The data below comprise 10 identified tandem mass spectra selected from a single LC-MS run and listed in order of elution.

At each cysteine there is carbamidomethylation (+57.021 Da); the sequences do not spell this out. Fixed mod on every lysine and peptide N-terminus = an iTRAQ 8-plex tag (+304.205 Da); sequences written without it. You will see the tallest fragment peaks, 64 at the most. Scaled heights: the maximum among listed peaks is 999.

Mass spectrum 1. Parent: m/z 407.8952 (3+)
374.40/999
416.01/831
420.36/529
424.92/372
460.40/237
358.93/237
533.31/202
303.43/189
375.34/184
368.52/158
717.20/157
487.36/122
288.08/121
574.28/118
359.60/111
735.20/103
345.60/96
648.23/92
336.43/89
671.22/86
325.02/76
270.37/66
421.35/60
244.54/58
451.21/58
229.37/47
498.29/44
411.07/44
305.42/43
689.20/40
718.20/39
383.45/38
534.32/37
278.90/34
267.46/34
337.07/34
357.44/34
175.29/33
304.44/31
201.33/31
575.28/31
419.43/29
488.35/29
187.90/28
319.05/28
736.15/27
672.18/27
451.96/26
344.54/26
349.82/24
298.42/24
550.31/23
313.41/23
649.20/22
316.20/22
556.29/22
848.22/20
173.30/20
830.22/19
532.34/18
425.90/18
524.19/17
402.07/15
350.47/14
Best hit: DIDSLAQR (confident, 99%)
Calculated mass: 1220.6668 Da; Intensity explained: 72%; Source protein: Protein ERGIC-53 (Lman1, Q62902); Order not shown by the fragments: Q7-R8
Fragment ions: 288.08 (y5++), 303.43 (y2), 336.43 (y6-H2O++), 345.60 (y6++), 368.52 (b4++), 374.40 (y3), 375.34 (y3 13C), 416.01 (b5-H2O++), 420.36 (b1), 421.35 (b1 13C), 424.92 (b5++), 460.40 (b6++), 487.36 (y4), 488.35 (y4 13C), 533.31 (b2), 534.32 (b2 13C), 574.28 (y5), 575.28 (y5 13C), 648.23 (b3), 649.20 (b3 13C), 735.20 (b4), 736.15 (b4 13C)

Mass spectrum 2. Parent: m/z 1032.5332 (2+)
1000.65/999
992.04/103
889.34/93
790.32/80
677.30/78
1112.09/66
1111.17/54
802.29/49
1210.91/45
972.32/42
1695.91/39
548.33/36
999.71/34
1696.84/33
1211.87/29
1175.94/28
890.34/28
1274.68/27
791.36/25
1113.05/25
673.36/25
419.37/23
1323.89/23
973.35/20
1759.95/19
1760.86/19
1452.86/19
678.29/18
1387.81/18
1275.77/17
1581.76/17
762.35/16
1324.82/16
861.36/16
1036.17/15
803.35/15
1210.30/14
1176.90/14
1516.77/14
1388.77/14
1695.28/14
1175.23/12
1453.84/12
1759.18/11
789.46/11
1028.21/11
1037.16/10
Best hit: NEEIVM[Oxidation]PEEQTGLVR (confident, 99%)
Calculated mass: 2063.0512 Da; Intensity explained: 22%; Source protein: Golgi brefeldin A resistant guanine nucleotide exchange factor 1 (Gbf1, F1M8X9); Order not shown by the fragments: M6-E8, Q10-R15
Fragment ions: 419.37 (b1), 548.33 (b2), 673.36 (y6), 677.30 (b3), 678.29 (b3 13C), 790.32 (b4), 791.36 (b4 13C), 802.29 (y7), 803.35 (y7 13C), 889.34 (b5), 890.34 (b5 13C), 1274.68 (y11), 1275.77 (y11 13C)

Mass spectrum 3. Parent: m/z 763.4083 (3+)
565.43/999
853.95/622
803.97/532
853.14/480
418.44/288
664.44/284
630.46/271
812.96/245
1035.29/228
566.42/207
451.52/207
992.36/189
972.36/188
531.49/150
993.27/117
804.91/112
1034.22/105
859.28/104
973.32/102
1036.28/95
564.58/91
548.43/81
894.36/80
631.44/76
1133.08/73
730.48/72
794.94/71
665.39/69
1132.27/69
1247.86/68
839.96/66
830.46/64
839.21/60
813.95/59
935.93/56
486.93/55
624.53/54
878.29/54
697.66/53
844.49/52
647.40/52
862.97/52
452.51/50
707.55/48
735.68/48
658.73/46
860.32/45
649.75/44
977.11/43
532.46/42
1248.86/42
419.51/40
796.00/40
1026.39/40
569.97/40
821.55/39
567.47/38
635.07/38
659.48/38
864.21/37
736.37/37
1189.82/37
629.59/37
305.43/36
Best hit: ILVDNLCDM[Oxidation]ETVNK (confident, 99%)
Calculated mass: 2287.2013 Da; Intensity explained: 50%; Source protein: Protein phosphatase 1 regulatory subunit 12A (Ppp1r12a, Q10728); Order not shown by the fragments: D4-D8, E10-T11
Fragment ions: 418.44 (b1), 419.51 (b1 13C), 451.52 (y1), 452.51 (y1 13C), 531.49 (b2), 532.46 (b2 13C), 548.43 (y2-NH3), 565.43 (y2), 566.42 (y2 13C), 624.53 (b8++), 630.46 (b3), 631.44 (b3 13C), 647.40 (y3-NH3), 664.44 (y3), 665.39 (y3 13C), 803.97 (b11-H2O++), 812.96 (b11++), 894.36 (y5), 935.93 (y13++), 1247.86 (b8), 1248.86 (b8 13C)

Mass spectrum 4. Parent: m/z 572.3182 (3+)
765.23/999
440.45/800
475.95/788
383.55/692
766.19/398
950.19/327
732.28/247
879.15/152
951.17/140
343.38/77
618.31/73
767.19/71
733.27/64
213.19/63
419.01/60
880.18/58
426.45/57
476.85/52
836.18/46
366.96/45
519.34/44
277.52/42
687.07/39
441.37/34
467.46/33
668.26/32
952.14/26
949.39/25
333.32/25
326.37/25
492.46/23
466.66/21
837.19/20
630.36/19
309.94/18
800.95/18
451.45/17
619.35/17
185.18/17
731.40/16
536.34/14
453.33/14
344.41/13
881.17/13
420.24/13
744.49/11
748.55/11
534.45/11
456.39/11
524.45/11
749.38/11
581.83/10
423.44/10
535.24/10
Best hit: DVVNFAPDPLPAR (confident, 99%)
Calculated mass: 1713.9357 Da; Intensity explained: 70%; Source protein: Cytosolic endo-beta-N-acetylglucosaminidase (Engase, A6HL61); Order not shown by the fragments: D1-V2, D8-R13
Fragment ions: 383.55 (y7++), 466.66 (b6-H2O++), 475.95 (b6++), 492.46 (y9++), 519.34 (b2), 618.31 (b3), 619.35 (b3 13C), 668.26 (y6), 732.28 (b4), 733.27 (b4 13C), 765.23 (y7), 766.19 (y7 13C), 836.18 (y8), 837.19 (y8 13C), 879.15 (b5), 880.18 (b5 13C), 950.19 (b6), 951.17 (b6 13C)

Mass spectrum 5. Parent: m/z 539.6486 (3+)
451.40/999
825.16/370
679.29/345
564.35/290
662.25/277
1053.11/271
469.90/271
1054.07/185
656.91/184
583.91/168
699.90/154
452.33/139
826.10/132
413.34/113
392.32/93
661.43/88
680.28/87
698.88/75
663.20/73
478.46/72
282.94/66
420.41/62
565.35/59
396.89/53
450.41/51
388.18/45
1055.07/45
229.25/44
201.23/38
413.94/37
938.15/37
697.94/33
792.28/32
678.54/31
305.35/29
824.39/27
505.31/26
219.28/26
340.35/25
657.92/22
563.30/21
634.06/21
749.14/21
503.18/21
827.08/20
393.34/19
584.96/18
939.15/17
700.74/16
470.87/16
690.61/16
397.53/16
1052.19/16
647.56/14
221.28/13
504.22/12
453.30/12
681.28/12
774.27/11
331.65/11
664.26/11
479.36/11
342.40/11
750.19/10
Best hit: DLEYLDLK (confident, 99%)
Calculated mass: 1615.9282 Da; Intensity explained: 67%; Source protein: Pleckstrin homology domain containing A7 (Plekha7, A0A8I6A1V7); Order not shown by the fragments: D1-E3
Fragment ions: 340.35 (y3++), 392.32 (a1), 396.89 (y4++), 413.34 (b4++), 451.40 (y1), 452.33 (y1 13C), 469.90 (b5++), 478.46 (y5++), 505.31 (a2), 564.35 (y2), 565.35 (y2 13C), 583.91 (b7++), 661.43 (y3-H2O), 662.25 (b3), 663.20 (b3 13C), 679.29 (y3), 680.28 (y3 13C), 792.28 (y4), 825.16 (b4), 826.10 (b4 13C)

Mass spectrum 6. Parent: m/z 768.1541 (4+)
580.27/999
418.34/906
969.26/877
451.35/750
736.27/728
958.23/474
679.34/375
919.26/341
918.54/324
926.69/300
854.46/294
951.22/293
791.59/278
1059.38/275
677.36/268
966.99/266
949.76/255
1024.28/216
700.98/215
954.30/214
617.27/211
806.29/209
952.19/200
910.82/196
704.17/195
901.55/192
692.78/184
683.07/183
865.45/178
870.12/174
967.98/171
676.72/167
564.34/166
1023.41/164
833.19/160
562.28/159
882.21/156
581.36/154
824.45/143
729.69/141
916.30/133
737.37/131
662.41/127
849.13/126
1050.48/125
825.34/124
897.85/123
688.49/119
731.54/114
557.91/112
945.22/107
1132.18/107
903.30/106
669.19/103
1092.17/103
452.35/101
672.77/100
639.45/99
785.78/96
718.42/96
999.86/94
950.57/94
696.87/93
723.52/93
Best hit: IPFYGSYTEM[Oxidation]DPVIIASEGVEK (confident, 99%)
Calculated mass: 3068.5878 Da; Intensity explained: 48%; Source protein: Signal recognition particle subunit SRP54 (Srp54, Q6AYB5); Order not shown by the fragments: P2-F3, Y4-T8, E9-D11, P12-V13
Fragment ions: 418.34 (b1), 451.35 (y1), 452.35 (y1 13C), 562.28 (y2-H2O), 580.27 (y2), 581.36 (y2 13C), 662.41 (b3), 679.34 (y3), 723.52 (y11++), 736.27 (y4), 737.37 (y4 13C), 854.46 (y13++ or a5), 865.45 (y5), 910.82 (b13++), 919.26 (y14++), 969.26 (y15++ or b6), 1023.41 (y7), 1024.28 (b15++), 1059.38 (b16++)

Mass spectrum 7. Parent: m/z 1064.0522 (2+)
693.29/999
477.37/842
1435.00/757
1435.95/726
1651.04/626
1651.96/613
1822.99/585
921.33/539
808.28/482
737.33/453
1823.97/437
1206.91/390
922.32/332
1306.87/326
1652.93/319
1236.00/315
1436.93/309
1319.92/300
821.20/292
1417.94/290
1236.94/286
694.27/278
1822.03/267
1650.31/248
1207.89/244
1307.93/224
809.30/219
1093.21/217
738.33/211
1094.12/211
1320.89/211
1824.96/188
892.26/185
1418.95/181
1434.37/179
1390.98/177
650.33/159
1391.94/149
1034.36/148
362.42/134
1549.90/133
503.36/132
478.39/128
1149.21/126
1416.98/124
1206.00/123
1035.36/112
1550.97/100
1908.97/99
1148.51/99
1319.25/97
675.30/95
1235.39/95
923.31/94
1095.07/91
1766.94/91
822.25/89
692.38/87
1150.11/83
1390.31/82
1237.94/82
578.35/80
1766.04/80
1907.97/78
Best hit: GDTDQASNILASFGLSAR (confident, 99%)
Calculated mass: 2126.0911 Da; Intensity explained: 69%; Order not shown by the fragments: S7-I9, G14-R18
Fragment ions: 362.42 (b1), 477.37 (b2), 478.39 (b2 13C), 503.36 (y5), 578.35 (b3), 650.33 (y6), 675.30 (b4-H2O), 693.29 (b4), 694.27 (b4 13C), 737.33 (y7), 738.33 (y7 13C), 808.28 (y8), 809.30 (y8 13C), 921.33 (y9), 922.32 (y9 13C), 1206.91 (b9), 1207.89 (b9 13C), 1236.00 (y12), 1236.94 (y12 13C), 1306.87 (y13), 1307.93 (y13 13C), 1319.92 (b10), 1320.89 (b10 13C), 1390.98 (b11), 1391.94 (b11 13C), 1416.98 (y14-H2O), 1417.94 (y14-NH3), 1418.95 (y14-NH3 13C), 1435.00 (y14), 1435.95 (y14 13C), 1549.90 (y15), 1550.97 (y15 13C), 1651.04 (y16), 1651.96 (y16 13C), 1766.04 (y17), 1766.94 (y17 13C)

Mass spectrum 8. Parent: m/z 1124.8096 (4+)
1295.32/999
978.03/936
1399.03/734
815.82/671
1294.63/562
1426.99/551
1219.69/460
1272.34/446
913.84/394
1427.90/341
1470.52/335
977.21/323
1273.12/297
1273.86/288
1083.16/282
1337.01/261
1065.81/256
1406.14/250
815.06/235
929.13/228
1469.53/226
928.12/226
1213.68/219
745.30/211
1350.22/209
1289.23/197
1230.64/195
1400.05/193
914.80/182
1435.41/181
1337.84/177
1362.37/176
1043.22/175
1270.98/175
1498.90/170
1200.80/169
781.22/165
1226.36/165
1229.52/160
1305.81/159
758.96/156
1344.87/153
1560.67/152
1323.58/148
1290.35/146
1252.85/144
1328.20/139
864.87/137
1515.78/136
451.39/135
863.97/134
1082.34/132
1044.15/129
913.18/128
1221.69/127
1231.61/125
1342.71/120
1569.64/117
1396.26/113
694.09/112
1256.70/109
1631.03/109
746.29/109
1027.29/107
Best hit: QLETVRELLENPVQPINDM[Oxidation]SYFGCLDSVM[Oxidation]ENSK (confident, 99%)
Calculated mass: 4495.2171 Da; Intensity explained: 28%; Order not shown by the fragments: Q1-L8, P15-M19, S20-F22, G23-C24, D26-M29, E30-S32
Fragment ions: 451.39 (y1), 694.09 (b9++), 781.22 (y4), 815.82 (b11++), 863.97 (b12++), 913.84 (b13++), 978.03 (b14++), 1229.52 (y8), 1256.70 (b8-NH3), 1270.98 (b19++), 1272.34 (y19++), 1273.86 (b8), 1342.71 (y9), 1469.53 (b22++), 1498.90 (b10-NH3), 1515.78 (b10)

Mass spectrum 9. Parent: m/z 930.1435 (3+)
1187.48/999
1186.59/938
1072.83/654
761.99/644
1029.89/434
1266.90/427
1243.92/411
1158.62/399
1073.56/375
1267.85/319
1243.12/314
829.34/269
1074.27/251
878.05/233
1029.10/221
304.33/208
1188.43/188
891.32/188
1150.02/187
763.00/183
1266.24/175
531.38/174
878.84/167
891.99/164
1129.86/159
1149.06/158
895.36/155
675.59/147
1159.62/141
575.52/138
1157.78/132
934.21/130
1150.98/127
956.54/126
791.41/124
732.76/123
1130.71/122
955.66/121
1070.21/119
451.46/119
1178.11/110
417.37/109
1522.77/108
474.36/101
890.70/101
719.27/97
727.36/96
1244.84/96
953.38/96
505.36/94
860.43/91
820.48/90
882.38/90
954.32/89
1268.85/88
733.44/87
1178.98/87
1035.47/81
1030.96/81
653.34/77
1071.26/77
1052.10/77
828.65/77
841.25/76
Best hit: YILSDSSPVPEFPVAYLTSENR (fairly confident, 90%)
Calculated mass: 2787.4274 Da; Intensity explained: 23%; Source protein: Carnitine O-palmitoyltransferase 2, mitochondrial (Cpt2, P18886); Order not shown by the fragments: Y1-V9, P10-F12, P13-A15, Y16-T18, E20-R22
Fragment ions: 505.36 (y4), 761.99 (y13++), 820.48 (b12++), 860.43 (y15++ or b13-H2O++), 882.38 (y7), 955.66 (a6), 1186.59 (b19++), 1266.90 (b9), 1267.85 (b9 13C), 1522.77 (y13)

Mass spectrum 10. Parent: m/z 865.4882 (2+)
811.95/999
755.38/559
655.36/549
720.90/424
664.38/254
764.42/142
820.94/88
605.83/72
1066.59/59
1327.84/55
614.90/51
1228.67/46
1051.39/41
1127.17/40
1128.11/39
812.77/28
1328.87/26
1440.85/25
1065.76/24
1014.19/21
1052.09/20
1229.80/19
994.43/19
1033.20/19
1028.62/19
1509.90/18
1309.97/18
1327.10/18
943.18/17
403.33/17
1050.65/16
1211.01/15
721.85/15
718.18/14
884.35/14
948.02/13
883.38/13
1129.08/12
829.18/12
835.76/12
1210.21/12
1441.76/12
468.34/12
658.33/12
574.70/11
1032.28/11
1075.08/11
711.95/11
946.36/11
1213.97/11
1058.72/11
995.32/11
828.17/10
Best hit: YFAQEALTVLSLA (fairly confident, 90%)
Calculated mass: 1728.9605 Da; Intensity explained: 3%; Source protein: Protein phosphatase 2 scaffold subunit A alpha (Ppp2r1a, A0ABK0LN53); Order not shown by the fragments: Y1-A6, L7-T8, V9-L10, S11-A13
Fragment ions: 1014.19 (b6), 1228.67 (b8), 1229.80 (b8 13C), 1440.85 (b10), 1441.76 (b10 13C)

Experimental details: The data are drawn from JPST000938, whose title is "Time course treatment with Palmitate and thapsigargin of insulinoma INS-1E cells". The sample material stems from Rattus rattus. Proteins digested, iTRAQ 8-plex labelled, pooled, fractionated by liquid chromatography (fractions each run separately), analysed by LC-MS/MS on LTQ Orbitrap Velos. Proteolytic enzyme: trypsin. Instrument: LTQ Orbitrap Velos, CID. The fragment scans are low resolution (about ±0.5 m/z).